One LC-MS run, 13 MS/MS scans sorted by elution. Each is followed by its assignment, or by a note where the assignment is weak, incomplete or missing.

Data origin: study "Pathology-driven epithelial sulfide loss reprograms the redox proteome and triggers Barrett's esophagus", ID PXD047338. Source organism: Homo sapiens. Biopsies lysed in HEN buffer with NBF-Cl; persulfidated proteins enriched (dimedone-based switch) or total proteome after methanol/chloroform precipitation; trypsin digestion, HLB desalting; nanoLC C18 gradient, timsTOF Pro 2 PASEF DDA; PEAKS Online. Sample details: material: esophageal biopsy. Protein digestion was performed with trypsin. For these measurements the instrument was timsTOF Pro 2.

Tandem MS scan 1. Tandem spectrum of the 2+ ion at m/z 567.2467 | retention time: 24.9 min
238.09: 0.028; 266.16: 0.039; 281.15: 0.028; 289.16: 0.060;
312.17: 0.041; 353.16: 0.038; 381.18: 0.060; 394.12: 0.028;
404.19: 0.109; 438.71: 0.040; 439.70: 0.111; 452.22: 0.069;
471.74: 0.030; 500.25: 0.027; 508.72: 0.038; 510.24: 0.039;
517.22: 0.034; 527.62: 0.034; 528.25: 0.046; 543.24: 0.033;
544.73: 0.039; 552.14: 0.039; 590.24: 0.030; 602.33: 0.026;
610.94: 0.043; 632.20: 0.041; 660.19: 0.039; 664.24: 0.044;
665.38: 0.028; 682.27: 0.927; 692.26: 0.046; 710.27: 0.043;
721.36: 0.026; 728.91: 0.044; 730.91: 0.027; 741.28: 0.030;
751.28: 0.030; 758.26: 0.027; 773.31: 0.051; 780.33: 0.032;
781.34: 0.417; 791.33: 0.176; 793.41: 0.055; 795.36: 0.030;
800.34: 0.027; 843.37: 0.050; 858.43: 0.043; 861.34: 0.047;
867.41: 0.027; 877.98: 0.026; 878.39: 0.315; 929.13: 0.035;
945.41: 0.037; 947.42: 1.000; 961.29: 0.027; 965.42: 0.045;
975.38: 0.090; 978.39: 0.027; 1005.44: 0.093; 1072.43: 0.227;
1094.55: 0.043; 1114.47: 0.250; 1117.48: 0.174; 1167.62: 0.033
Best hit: GES[Dehydrated]PVDYDGGR
Chance of being right: 65%
Not ruled out: GE[Dehydrated]SPVDYDGGR 25%
Localization is not certain.
Peak assignments, taking the likeliest candidate: y3 at 289.16, DYD internal at 394.12, y4 at 404.19, y8²⁺ at 439.70, PVDYD internal at 590.24, y6 at 682.27, y7 at 781.34, y8 at 878.39, y9 at 947.42

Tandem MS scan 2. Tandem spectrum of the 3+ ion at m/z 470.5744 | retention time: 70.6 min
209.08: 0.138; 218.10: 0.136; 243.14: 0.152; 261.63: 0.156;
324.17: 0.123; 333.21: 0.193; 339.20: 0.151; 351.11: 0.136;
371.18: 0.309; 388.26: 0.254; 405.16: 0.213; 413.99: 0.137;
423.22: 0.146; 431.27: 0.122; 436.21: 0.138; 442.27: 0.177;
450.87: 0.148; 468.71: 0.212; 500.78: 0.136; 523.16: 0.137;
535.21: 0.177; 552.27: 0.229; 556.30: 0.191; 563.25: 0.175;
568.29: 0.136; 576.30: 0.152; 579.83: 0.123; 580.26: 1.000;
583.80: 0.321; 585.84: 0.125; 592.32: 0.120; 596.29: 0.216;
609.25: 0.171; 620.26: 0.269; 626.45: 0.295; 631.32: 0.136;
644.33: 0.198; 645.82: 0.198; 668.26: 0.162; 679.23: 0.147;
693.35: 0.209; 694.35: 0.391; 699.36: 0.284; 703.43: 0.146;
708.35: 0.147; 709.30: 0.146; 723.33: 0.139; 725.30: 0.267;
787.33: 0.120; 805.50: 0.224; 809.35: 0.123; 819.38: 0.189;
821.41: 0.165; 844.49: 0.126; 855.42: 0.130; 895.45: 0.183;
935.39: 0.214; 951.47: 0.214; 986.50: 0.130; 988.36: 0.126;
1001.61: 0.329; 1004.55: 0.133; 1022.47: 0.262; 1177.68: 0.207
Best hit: NKLAELEEALQK with an aluminium ion in place of three protons (+23.958 Da); the site is not settled
Chance of being right: 25%
Not ruled out: other 75%
Peak assignments: b2 at 243.14, b3-NH3 at 339.20, y3 at 388.26, y4-NH3 at 442.27, a5 at 552.27, b5-NH3 at 563.25, b10²⁺ at 568.29, b5 at 580.26, b6 at 693.35, y6-H2O at 699.36, b9 at 1022.47

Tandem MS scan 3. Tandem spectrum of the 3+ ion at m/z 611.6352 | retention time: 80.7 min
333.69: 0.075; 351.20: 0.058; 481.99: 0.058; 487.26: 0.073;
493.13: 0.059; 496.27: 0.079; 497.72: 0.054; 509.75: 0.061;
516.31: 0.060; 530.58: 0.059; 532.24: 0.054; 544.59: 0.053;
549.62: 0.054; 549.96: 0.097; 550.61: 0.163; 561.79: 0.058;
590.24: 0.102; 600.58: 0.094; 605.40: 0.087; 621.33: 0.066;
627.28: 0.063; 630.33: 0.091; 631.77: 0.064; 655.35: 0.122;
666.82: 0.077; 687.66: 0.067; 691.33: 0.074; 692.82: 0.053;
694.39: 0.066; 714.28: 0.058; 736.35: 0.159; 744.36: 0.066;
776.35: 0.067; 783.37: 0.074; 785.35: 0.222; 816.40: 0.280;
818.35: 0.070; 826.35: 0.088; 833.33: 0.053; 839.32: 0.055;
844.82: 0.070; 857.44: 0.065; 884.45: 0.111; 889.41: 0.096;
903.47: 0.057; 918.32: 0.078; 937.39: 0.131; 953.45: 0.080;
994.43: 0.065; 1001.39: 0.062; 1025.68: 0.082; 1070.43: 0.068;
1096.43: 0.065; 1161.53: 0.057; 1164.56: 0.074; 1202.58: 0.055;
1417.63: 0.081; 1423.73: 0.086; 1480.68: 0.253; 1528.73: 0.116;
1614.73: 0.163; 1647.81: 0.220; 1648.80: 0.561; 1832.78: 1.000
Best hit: ALPAVQQNNLDEDLIR with an aluminium ion in place of three protons (+23.958 Da) (unlocalised)
Chance of being right: 40%
Not ruled out: other 60%
Peak assignments: y8-NH3²⁺ at 497.72, y4 at 516.31, y10²⁺ at 627.28, y13²⁺ at 776.35, y8-NH3 at 994.43, y12 at 1480.68, y14 at 1648.80

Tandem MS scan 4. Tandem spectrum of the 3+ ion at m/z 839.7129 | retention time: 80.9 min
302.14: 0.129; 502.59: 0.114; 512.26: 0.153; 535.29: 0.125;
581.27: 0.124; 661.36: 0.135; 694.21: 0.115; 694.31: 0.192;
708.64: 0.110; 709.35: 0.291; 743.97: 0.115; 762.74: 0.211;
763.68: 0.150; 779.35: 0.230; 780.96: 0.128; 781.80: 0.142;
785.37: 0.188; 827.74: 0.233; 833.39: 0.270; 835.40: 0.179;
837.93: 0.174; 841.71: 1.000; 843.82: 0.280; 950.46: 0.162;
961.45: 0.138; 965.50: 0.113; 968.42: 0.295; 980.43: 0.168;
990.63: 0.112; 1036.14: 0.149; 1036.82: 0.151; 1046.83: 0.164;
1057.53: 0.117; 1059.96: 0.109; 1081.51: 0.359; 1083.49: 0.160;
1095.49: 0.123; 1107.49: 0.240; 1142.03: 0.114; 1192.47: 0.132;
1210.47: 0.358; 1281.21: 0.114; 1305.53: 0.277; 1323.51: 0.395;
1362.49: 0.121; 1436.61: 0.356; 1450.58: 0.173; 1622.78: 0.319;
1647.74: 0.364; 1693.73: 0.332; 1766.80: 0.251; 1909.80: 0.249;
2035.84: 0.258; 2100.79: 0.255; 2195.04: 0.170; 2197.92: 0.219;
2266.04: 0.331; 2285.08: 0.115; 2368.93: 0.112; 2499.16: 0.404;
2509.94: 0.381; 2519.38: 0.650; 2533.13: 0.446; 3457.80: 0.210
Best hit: SSRP[Oxidation]SM[Oxidation]DSEGGSLLLDEDSEVFK
Chance of being right: 35%
Not ruled out: other 65%
Peak assignments: y8 at 968.42, y9 at 1081.51, b12-H2O at 1192.47, b12 at 1210.47, b13-H2O at 1305.53, b14 at 1436.61, b16-NH3 at 1647.74

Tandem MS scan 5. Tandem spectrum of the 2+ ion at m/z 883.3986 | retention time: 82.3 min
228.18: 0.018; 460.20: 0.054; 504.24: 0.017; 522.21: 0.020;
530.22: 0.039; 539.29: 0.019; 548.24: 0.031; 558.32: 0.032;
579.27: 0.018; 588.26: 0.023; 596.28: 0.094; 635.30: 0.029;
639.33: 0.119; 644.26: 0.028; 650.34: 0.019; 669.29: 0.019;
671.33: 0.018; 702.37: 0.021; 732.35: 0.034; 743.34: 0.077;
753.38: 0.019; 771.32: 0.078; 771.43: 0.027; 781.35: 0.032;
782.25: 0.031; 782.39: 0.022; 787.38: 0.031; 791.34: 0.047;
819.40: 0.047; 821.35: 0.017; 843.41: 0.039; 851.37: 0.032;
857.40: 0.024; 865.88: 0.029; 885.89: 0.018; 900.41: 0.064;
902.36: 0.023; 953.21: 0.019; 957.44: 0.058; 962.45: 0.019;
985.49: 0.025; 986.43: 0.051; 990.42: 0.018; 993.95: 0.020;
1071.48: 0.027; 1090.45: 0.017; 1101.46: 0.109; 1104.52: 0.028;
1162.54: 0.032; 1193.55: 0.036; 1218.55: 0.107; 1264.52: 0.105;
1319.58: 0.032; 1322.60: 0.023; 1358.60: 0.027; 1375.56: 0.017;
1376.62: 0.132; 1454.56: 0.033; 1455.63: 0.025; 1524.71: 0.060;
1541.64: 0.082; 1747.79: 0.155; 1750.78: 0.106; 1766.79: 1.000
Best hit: GAGGFGTGGFGGGFGGSFSGK
Chance of being right: 90%
Chemical formula: C79H108N22O25
Mass error: -1.7 ppm
Cleavage: one end was not made by the enzyme
Peak assignments: b7 at 548.24, b10-H2O at 791.34, y9 at 843.41, y10 at 900.41, y11 at 957.44, y12 at 1104.52, y14 at 1218.55, y15 at 1319.58, y16-H2O at 1358.60, y16 at 1376.62

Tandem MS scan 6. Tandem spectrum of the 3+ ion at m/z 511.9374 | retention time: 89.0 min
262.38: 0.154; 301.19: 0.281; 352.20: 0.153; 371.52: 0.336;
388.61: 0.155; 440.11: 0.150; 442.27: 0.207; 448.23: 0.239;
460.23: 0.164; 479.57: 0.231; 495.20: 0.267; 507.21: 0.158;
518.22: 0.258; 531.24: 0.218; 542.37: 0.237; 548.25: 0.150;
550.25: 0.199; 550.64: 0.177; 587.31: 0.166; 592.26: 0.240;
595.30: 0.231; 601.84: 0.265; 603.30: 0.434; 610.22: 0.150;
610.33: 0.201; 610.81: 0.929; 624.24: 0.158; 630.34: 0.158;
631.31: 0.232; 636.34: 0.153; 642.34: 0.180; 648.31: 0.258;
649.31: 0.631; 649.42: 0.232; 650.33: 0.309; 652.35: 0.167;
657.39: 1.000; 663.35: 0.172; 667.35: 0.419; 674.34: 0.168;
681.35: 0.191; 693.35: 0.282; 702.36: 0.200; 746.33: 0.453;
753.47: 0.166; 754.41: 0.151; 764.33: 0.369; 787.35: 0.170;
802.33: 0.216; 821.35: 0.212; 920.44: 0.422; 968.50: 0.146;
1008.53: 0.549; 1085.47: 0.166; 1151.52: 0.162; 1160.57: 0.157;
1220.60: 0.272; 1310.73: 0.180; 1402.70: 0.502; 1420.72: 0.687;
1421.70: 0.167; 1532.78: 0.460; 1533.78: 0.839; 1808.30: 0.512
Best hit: ISIPDVDLDLKGPK plus an aluminium ion in place of three protons (+23.958 Da), site not determined
Chance of being right: 90%
Peak assignments: y3 at 301.19, y5 at 542.37, b5 at 550.25, y11²⁺ at 610.81, b6-H2O at 631.31, b6 at 649.31, y6 at 657.39, y12²⁺ at 667.35, y13-NH3²⁺ at 702.36, b7-H2O at 746.33, b7 at 764.33, y11 at 1220.60, y13-H2O at 1402.70, y13 at 1420.72

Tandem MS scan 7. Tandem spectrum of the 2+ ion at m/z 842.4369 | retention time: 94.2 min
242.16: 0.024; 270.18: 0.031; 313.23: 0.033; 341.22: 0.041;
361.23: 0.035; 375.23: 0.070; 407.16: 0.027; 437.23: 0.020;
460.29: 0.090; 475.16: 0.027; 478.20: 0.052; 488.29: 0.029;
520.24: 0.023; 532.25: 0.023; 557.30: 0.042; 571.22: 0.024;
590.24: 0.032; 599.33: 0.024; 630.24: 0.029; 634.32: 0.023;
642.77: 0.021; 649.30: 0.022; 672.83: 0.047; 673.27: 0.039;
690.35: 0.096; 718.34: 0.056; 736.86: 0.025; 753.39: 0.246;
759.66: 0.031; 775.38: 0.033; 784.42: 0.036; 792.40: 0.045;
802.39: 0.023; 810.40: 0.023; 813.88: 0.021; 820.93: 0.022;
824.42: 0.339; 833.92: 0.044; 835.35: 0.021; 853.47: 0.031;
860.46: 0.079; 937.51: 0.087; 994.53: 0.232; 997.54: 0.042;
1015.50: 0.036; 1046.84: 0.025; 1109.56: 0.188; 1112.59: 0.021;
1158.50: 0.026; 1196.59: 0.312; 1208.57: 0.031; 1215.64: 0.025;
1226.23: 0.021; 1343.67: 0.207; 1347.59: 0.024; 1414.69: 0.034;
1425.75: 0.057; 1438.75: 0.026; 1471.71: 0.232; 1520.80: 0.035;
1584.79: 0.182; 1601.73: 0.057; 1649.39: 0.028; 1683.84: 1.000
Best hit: no reliable match

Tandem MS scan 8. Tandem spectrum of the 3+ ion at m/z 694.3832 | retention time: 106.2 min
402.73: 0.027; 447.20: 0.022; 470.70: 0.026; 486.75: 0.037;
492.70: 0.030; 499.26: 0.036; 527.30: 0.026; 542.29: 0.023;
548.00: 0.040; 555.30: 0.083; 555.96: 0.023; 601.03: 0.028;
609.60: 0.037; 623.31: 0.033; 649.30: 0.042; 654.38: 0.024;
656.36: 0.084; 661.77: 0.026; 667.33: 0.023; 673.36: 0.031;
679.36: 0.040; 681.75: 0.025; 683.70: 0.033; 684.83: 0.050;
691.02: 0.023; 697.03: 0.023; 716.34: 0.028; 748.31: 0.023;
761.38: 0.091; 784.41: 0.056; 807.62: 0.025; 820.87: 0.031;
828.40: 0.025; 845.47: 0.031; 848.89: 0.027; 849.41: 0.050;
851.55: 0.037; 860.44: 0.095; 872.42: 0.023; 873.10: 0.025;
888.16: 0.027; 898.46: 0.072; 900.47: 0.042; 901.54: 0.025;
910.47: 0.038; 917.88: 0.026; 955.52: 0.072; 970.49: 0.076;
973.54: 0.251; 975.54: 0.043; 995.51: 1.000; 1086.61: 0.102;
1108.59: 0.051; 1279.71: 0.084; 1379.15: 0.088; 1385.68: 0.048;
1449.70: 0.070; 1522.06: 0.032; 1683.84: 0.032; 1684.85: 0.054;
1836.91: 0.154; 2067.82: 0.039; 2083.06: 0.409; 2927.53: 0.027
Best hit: GKDLSM[Oxidation]IVLLPNEID[Dehydrated]GLQK
Chance of being right: 30%
Not ruled out: GKDLSM[Oxidation]IVLLPNE[Dehydrated]IDGLQK 5%; other 65%
Localization is not certain.
Peak assignments, taking the likeliest candidate: y5 at 542.29, b7 at 761.38, y7 at 784.41, b8 at 860.44, y8 at 898.46, b9-H2O at 955.52, b9 at 973.54, y9 at 995.51, b10 at 1086.61, y10 at 1108.59, b12-H2O at 1279.71

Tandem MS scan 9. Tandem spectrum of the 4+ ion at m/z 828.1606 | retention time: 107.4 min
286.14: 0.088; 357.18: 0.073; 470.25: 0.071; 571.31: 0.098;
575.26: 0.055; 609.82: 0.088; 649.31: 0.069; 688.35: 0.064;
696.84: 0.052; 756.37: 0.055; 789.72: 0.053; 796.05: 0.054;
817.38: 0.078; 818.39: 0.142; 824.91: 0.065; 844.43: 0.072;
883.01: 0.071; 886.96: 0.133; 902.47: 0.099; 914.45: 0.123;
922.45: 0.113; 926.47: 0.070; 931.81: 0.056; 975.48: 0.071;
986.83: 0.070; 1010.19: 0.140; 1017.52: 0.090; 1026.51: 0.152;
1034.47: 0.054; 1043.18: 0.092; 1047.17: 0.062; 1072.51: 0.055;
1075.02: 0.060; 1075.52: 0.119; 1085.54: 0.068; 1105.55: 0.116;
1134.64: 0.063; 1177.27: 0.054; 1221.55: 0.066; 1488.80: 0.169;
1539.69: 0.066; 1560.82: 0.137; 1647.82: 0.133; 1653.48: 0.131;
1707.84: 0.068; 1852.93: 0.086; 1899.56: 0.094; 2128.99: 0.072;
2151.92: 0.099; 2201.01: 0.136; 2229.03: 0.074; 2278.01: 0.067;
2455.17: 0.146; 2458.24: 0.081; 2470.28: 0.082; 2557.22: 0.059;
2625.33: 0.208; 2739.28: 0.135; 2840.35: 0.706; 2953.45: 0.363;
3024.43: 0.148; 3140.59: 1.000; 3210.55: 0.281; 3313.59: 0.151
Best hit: VADALTNAVAHVDDM[Oxidation]PNALSALSDLHAHK[Formyl]LR
Chance of being right: 25%
Not ruled out: VADALTNAVAHVDDM[Oxidation]PNALS[Formyl]ALSDLHAHKLR 5%; VADALTNAVAHVDDM[Oxidation]PNALSALS[Formyl]DLHAHKLR 5%; other 65%
Localization is not certain.
Peak assignments, taking the likeliest candidate: b3 at 286.14, b4 at 357.18, b5 at 470.25, b6 at 571.31, b14²⁺ at 696.84, b8 at 756.37, b10 at 926.47, y29³⁺ at 1047.17, y13 at 1488.80, b15 at 1539.69, y22 at 2455.17, y24 at 2625.33, y25 at 2739.28, y26 at 2840.35, y27 at 2953.45, y30 at 3210.55

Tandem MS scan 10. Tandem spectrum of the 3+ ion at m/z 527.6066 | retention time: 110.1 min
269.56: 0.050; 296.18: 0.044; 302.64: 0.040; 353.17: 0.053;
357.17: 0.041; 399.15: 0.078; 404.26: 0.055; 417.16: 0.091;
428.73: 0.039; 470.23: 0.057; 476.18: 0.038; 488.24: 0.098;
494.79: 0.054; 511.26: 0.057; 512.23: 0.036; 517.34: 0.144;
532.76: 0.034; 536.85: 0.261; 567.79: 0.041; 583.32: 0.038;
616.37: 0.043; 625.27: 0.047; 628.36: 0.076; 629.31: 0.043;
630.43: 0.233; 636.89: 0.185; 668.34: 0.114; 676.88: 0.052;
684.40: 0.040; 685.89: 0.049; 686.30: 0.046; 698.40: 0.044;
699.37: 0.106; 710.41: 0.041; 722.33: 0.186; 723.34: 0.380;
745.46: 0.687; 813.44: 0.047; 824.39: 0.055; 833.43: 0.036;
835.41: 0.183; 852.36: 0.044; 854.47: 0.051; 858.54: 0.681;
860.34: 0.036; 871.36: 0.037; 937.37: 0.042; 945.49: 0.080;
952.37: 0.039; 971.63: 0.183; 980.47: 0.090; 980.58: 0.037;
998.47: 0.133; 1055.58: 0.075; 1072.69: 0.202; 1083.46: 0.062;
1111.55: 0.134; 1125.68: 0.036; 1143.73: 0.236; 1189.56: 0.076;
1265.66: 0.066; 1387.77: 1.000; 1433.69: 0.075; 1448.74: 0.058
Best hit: LDQLIYIPLPDEK plus an aluminium ion in place of three protons (+23.958 Da), site not determined
Chance of being right: 40%
Not ruled out: other 60%
Peak assignments: b3 at 357.17, y5 at 625.27, y11-NH3²⁺ at 668.34, y6 at 722.33, y7 at 835.41, y8-H2O at 980.47, y8 at 998.47, y9 at 1111.55

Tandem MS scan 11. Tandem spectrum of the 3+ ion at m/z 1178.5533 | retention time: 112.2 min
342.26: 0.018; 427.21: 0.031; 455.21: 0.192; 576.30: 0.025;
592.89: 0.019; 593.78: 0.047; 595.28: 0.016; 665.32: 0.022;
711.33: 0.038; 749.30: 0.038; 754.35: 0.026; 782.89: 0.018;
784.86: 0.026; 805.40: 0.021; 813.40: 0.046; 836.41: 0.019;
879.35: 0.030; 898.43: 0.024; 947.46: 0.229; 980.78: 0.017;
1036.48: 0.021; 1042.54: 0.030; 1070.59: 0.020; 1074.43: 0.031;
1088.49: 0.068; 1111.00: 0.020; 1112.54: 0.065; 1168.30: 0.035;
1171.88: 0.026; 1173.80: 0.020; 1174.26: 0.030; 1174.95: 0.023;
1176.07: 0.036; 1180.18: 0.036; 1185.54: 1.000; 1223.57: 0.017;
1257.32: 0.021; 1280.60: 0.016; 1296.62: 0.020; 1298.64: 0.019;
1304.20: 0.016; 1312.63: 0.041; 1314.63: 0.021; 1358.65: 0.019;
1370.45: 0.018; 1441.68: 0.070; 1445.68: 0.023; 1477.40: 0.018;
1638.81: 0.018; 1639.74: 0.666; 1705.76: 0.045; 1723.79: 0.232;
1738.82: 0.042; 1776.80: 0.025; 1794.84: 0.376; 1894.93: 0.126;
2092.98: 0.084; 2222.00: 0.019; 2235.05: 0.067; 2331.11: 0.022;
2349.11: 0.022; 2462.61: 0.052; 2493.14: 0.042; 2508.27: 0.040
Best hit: LGLGIDEDEVAAEEPN[Deamidated]AAVPDEIPPLEGDEDASR
Chance of being right: 50%
Not ruled out: LGLGIDEDEVAAEEPNAAVPDEIPPLEGDEDASR selected as M+1 30%; other 20%
A deamidated peptide is hard to tell from a heavier isotope of the unmodified one.
Peak assignments, taking the likeliest candidate: y7 at 749.30, b8 at 813.40, y10 at 1088.49, b11 at 1112.54, y11 at 1185.54, y12-H2O at 1280.60, y25²⁺ at 1296.62, y12 at 1298.64, b13 at 1312.63, b14 at 1441.68, y15 at 1639.74, y16 at 1738.82, b19 at 1894.93, y20 at 2092.98, y21 at 2222.00, b23-H2O at 2331.11, b23 at 2349.11, y24 at 2493.14

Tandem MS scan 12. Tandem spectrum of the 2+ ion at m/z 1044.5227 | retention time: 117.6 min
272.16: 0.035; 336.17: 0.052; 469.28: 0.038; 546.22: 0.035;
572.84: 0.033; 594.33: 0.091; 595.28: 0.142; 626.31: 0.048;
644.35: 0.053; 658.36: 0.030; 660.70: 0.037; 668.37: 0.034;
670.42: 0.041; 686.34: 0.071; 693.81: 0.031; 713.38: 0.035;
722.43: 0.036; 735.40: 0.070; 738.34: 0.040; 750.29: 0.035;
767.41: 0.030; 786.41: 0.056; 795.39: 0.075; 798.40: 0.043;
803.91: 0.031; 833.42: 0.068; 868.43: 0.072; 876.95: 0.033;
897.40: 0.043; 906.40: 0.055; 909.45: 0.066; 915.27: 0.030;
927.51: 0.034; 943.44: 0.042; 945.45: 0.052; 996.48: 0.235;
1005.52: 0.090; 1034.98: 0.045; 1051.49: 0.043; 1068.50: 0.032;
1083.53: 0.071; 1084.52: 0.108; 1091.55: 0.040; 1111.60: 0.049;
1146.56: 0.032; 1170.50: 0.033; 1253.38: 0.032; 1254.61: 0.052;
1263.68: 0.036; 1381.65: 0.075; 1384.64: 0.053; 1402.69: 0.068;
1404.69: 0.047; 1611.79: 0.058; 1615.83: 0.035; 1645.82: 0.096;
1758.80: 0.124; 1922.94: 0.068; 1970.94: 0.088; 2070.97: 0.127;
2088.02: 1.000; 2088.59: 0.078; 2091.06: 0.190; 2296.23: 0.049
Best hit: SKENNIFYSPISITSALGM[Oxidation]
Chance of being right: 65%
Not ruled out: other 35%
Peak assignments: y6 at 595.28, b6 at 686.34, y8 at 795.39, b7 at 833.42, b16-NH3²⁺ at 868.43, b16²⁺ at 876.95, b8 at 996.48, y10 at 1005.52, y13 at 1402.69, y15-H2O at 1611.79, precursor at 2088.02

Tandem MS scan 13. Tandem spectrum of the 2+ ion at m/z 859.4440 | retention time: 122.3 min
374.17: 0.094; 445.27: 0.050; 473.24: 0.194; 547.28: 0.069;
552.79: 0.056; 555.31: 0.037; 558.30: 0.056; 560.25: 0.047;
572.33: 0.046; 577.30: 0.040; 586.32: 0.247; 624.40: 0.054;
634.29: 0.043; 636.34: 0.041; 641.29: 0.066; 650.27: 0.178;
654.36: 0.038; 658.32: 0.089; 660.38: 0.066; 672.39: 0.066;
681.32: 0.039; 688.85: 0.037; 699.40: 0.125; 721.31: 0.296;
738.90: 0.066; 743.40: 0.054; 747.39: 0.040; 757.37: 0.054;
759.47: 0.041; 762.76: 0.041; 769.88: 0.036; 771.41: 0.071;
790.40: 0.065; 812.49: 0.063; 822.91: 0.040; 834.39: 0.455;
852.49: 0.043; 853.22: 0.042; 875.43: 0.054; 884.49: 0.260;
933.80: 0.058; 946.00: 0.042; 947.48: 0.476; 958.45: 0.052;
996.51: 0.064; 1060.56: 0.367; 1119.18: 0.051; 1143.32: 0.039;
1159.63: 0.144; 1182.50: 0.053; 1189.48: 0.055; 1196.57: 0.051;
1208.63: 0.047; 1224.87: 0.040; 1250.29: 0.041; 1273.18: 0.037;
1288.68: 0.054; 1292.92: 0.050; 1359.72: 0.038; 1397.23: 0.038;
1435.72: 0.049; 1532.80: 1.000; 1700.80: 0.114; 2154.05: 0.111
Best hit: GQPFEVLIIASD[Dehydrated]DGFK
Chance of being right: 30%
Not ruled out: GQPFEVLIIASDD[Dehydrated]GFK 30%; GQPFEVLIIAS[Dehydrated]DDGFK 25%
Localization is not certain.
Peak assignments, taking the likeliest candidate: PFE internal at 374.17, PFEV internal at 473.24, PFEVL internal at 586.32, y12-NH3²⁺ at 636.34, b6-NH3 at 641.29, y6 at 650.27, b6 at 658.32, PFEVLI internal at 699.40, y7 at 721.31, a7 at 743.40, b7 at 771.41, y8 at 834.39, b8 at 884.49, y9 at 947.48, y10 at 1060.56, y11 at 1159.63, y12 at 1288.68, y13 at 1435.72, y14 at 1532.80